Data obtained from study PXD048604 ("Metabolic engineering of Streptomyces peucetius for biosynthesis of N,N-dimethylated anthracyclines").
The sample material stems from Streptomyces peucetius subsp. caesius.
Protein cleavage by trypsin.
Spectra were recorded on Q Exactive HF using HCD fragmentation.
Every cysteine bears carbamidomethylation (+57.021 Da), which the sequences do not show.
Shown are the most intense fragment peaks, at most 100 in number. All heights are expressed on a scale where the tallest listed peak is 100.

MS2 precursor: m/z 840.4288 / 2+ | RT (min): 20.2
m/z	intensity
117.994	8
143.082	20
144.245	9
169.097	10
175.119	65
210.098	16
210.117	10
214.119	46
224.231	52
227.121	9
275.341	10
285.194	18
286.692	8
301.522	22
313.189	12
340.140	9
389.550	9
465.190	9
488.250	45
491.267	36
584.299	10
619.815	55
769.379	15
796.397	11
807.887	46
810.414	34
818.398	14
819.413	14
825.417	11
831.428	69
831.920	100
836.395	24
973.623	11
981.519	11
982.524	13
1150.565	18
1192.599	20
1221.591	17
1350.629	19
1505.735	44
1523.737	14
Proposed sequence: AAAVEAGEHVTRPSER
Confidence in the match: 99%
Runners-up: none in contention
Elemental formula: C69H114N24O25; Mass error: +2.6 ppm; Explained intensity: 67%; Taxon: Streptomyces peucetius; Precursor neutral mass: 1678.843 Da; Order not fixed by the main ion series: G7-E8, V10-R12, P13-E15
Explained peaks:
m/z 143.082: b2
m/z 175.119: y1
m/z 214.119: b3
m/z 285.194: a4
m/z 313.189: b4
m/z 488.250: y4
m/z 491.267: y8 2+
m/z 584.299: y10 2+
m/z 619.815: y11 2+
m/z 769.379: y14 2+
m/z 796.397: y15-NH3 2+
m/z 831.428: precursor-H2O 2+
m/z 831.920: precursor-NH3 2+
m/z 836.395: b9
m/z 981.519: y8
m/z 982.524: y8 M+1
m/z 1150.565: y10-NH3
m/z 1192.599: b12
m/z 1221.591: y11-NH3
m/z 1350.629: y12-NH3
m/z 1505.735: b15